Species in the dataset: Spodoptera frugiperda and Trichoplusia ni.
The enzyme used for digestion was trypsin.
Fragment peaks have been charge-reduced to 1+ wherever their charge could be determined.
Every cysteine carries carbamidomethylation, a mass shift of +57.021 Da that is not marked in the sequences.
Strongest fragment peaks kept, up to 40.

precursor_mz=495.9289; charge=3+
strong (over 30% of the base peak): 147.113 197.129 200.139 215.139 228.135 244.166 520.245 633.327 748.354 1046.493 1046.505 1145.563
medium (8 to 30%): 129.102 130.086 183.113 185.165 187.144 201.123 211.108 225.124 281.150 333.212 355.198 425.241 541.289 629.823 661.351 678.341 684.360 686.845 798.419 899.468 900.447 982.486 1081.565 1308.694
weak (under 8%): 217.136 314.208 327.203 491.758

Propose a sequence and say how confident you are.
INIVM(ox)THNVDSVK (prob. 0.99)

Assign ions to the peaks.
1145.563: y10, 228.135: b2, 200.139: a2, 147.113: y1, 1046.493: y9, 899.468: y8, 629.823: y11(2+), 129.102: y1-18, 1308.694: y12-64, 686.845: y12(2+), 661.351: y6, 333.212: y3, 798.419: y7, 678.341: y12-17(2+), 1081.565: y10-64, 130.086: y1-17, 211.108: b2-17, 327.203: int(NIV)

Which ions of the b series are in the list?
b2.

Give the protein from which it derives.
dihydrofolate reductase (LOC113504124, A0A7E5WNX6, Trichoplusia ni), residues 72 to 84; it is shared, with other genes numbering 1.

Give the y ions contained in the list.
y1, y3, y6, y7, y8, y9, y10, y11 and y12.

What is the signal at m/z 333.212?
The peak at m/z 333.212 belongs to y3, i.e. the last 3 residues (SVK), charge 1+.